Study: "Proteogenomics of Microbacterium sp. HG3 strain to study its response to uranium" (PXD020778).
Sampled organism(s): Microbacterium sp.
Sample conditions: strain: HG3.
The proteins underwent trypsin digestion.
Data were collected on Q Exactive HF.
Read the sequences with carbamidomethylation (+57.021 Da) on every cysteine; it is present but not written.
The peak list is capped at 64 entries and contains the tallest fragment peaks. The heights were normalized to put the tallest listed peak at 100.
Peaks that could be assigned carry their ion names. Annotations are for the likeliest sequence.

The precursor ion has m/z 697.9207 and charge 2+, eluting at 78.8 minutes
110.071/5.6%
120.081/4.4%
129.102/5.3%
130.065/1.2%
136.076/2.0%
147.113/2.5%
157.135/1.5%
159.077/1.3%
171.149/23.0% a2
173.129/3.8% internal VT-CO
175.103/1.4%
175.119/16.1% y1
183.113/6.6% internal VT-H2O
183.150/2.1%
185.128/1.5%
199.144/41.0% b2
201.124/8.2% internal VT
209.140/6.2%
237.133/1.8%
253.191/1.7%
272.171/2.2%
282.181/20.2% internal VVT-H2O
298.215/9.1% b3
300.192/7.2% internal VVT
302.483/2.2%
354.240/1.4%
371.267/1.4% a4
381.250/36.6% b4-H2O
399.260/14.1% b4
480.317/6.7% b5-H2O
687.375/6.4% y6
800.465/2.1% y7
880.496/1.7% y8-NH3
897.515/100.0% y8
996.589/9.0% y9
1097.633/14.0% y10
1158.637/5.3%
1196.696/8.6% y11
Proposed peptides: {"VVVTVPLGVLQDR": "99%"}
Modifications: none; Calculated monoisotopic mass: 1393.8293 Da; Cleavages seen: 7 of 12; Order not shown by the fragments: G8-D12